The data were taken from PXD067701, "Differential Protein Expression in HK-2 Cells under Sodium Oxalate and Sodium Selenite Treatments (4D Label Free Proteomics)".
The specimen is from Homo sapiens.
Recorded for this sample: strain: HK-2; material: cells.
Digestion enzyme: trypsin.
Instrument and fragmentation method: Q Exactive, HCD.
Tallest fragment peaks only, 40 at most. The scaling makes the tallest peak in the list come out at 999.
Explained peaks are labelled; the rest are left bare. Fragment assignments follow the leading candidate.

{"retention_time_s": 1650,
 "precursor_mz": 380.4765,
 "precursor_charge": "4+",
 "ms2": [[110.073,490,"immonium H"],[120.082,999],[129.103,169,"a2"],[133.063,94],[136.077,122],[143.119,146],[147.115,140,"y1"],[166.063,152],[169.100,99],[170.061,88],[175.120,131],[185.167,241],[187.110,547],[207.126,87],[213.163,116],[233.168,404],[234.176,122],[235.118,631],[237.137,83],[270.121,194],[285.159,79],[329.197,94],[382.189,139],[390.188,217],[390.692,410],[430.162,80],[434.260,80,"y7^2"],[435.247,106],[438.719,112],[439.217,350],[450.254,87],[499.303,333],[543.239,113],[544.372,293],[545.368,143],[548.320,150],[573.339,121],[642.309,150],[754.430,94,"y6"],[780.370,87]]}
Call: VGDPALVLNDIHKK (45%); else another sequence or form (55%)